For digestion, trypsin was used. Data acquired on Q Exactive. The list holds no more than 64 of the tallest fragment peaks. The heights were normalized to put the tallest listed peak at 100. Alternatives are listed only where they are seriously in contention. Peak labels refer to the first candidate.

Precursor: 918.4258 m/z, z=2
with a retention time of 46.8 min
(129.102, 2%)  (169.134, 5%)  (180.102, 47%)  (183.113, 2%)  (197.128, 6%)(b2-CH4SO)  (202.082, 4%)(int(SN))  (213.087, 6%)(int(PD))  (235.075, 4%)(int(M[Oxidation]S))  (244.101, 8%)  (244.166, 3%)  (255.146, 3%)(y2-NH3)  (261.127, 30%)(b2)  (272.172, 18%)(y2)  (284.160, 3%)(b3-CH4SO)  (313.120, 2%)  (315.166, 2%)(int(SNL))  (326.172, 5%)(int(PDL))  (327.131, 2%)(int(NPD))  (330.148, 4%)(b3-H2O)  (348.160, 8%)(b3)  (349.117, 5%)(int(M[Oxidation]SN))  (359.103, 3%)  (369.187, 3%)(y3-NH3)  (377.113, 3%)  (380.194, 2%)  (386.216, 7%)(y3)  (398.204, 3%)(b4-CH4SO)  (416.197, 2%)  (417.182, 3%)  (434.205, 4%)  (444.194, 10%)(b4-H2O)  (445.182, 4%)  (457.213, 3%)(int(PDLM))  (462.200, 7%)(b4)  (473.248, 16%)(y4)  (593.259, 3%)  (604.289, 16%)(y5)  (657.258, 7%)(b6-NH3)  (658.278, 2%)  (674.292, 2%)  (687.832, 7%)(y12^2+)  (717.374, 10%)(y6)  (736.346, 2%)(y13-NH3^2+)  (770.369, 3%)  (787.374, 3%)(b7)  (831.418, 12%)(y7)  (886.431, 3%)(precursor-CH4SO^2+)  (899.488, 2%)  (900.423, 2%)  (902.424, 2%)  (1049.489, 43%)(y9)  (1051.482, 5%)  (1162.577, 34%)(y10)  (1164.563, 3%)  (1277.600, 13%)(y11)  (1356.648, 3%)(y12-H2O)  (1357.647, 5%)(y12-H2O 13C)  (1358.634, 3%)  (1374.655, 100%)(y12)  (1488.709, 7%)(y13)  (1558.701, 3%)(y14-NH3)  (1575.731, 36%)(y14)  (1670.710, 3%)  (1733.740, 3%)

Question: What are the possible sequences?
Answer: LM[Oxidation]SNPDLMSNLMSNPR 0.99

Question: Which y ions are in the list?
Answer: y2, y3, y4, y5, y6, y7, y9, y10, y11, y12, y13 and y14.

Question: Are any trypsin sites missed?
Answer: Zero.

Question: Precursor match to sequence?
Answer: The m/z calculates to 918.4261, so the error is -0.3 ppm.

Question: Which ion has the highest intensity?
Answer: m/z 1374.655 = y12; the last 12 residues (PDLMSNLMSNPR), charge 1+.